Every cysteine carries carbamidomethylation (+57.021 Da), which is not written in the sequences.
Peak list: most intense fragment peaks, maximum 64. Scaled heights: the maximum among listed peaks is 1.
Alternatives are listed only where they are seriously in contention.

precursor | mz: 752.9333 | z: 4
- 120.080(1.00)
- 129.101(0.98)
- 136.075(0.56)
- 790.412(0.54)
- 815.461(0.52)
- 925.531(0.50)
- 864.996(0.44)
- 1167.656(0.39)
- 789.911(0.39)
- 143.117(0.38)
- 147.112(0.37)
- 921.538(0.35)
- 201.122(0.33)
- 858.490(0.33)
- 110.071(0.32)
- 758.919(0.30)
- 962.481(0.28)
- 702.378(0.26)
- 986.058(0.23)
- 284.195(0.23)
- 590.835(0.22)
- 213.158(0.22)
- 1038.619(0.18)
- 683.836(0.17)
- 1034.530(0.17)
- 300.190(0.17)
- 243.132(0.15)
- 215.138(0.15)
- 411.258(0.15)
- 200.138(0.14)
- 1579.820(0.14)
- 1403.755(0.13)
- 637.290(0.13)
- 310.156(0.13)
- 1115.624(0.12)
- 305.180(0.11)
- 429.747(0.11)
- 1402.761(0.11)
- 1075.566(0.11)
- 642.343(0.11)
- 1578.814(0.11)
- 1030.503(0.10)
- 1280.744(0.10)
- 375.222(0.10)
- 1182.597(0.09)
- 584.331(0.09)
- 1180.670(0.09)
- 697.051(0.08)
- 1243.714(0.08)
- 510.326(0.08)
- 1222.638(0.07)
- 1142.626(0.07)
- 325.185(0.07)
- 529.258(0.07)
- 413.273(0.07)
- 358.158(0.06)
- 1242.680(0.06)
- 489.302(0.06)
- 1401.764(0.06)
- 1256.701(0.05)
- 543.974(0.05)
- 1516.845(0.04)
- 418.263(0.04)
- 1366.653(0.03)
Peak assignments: [(147.112, "y1+ +K"), (375.222, "y3+ +LD"), (858.490, "y8+"), (429.747, "y8++"), (1115.624, "y10+ +EK"), (1243.714, "y11+ +K"), (1403.755, "y12+ +C"), (702.378, "y12++"), (1516.845, "y13+ +L"), (758.919, "y13++"), (815.461, "y14++ +L"), (543.974, "y14+++"), (864.996, "y15++ +V"), (921.538, "y16++ +L"), (986.058, "y17++ +E"), (1242.680, "y22++"), (284.195, "b3+ +GLL"), (925.531, "b9+"), (1038.619, "b10+ +L"), (1167.656, "b11+ +E"), (584.331, "b11++"), (1280.744, "b12+ +L"), (129.101, "y1-H2O+"), (143.117, "a2+"), (213.158, "internal LV"), (215.138, "internal LE-CO"), (243.132, "internal LE"), (358.158, "internal DLE")]
Sequence: GLLLKGDLDLELVLLCKEKPTTALLDK
ID confidence: 99%
Not ruled out: none
PTMs: only the fixed ones
Molecular formula: C136H238N32O41S
Calculated mass: 3007.7243 Da
Precursor error: -6.7 ppm
Protein match: Interleukin enhancer-binding factor 3 (ILF3, Q12906)
Order not shown by the fragments: G1-L3, L4-K5, G6-D9, E18-K19, P20-L24, L25-D26

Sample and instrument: The sample under study is from Homo sapiens. Protease: trypsin. Fragmentation | HCD.